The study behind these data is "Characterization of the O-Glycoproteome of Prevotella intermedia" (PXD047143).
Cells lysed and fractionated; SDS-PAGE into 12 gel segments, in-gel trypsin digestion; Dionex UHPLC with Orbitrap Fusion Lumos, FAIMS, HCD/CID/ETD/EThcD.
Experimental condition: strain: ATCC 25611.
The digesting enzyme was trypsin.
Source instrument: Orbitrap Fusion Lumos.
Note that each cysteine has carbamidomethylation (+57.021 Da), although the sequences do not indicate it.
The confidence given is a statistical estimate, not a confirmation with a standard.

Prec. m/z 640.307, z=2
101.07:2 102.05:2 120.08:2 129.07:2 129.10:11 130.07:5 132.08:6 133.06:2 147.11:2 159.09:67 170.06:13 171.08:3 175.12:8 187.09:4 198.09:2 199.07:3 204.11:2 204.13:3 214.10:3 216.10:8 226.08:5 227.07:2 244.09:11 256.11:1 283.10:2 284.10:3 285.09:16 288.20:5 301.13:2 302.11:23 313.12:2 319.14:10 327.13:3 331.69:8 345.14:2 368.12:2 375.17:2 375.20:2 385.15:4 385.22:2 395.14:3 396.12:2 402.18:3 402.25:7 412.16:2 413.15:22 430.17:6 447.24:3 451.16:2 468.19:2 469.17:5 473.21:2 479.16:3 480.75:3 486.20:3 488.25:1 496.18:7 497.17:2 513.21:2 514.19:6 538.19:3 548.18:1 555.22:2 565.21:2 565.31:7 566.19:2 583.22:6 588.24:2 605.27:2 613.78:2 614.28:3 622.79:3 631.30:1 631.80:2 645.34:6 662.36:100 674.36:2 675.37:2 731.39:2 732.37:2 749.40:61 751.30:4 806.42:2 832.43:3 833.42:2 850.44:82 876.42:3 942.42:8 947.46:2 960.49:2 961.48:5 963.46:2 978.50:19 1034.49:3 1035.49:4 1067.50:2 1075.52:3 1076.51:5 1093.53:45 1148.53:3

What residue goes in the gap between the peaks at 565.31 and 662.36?
Difference 97.05, in line with proline (P) (residue mass 97.05).

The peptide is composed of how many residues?
Peptide length = 10 residues.

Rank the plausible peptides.
WN(+0.98)QTSPYNLR
Confidence: very strong, 99%

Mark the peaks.
- y1, 175.12
- y2, 288.20
- y3, 402.25
- y4, 565.31
- y5, 662.36
- y5++, 331.69
- y6, 749.40
- y6++, 375.20
- y7, 850.44
- y8, 978.50
- y9, 1093.53
- b2, 302.11
- b3, 430.17
- y3-NH3, 385.22
- y5-NH3, 645.34
- y6-H2O, 731.39
- y6-NH3, 732.37
- y7-H2O, 832.43
- y7-NH3, 833.42
- y8-H2O, 960.49
- y8-NH3, 961.48
- y8-H2O++, 480.75
- y9-H2O, 1075.52
- y9-NH3, 1076.51
- b2-H2O, 284.10
- b2-NH3, 285.09
- b3-H2O, 412.16
- b3-NH3, 413.15
- b4-H2O, 513.21
- b4-NH3, 514.19
- a3, 402.18
- p-H2O++, 631.30
- p-NH3++, 631.80
- int. N(+0.98)Q-CO, 216.10
- int. N(+0.98)Q, 244.09
- int. N(+0.98)QT-H2O, 327.13
- int. N(+0.98)QT, 345.14
- int. PYN, 375.17
- int. PYNL, 488.25
- imm Q, 101.07
- imm W, 159.09

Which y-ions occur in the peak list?
y1, y2, y3, y4, y5, y6, y7, y8 and y9.

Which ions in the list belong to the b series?
b2 and b3.

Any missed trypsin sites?
No missed cleavages.